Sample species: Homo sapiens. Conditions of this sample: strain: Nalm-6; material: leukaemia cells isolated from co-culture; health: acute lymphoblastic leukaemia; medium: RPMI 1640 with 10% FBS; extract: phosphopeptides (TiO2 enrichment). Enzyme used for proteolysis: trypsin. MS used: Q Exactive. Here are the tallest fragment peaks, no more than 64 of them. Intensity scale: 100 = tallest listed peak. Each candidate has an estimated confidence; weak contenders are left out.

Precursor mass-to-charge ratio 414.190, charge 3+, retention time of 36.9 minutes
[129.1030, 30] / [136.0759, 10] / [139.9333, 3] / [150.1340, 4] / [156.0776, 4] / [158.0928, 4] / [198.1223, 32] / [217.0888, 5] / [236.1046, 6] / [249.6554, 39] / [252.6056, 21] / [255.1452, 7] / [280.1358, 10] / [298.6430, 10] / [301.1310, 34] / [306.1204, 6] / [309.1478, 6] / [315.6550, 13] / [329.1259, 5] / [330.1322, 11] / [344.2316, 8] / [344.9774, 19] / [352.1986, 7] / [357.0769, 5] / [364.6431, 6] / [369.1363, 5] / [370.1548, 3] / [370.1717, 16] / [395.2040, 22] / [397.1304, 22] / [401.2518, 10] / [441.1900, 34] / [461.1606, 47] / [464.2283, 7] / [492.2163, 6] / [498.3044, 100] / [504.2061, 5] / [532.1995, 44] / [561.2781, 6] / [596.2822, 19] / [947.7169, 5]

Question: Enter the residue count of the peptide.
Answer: Residues: 10.

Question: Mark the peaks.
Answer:
129.1030	y1-H2O
136.0759	immonium Y
249.6554	y5-H3PO4++
298.6430	y5++
301.1310	b2
344.2316	y3-H3PO4
369.1363	int HC[Carbamidomethyl]A
401.2518	y4-H3PO4
461.1606	b3
498.3044	y5-H3PO4
504.2061	a4
532.1995	b4
596.2822	y5

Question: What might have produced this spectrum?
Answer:
- YHC[Carbamidomethyl]AIPGS[Phospho]KK, high, 99%

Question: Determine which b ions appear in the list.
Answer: b2, b3 and b4.

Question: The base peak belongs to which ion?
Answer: m/z 498.3044, ion y5-H3PO4, the last 5 residues (PGSKK), charge 1+ after loss of phosphoric acid.

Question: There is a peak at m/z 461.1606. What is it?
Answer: m/z 461.1606 is due to b3, that is, the first 3 residues (YHC), charge 1+.

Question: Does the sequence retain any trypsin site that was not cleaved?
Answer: The enzyme failed to cut after K9, giving a count of 1.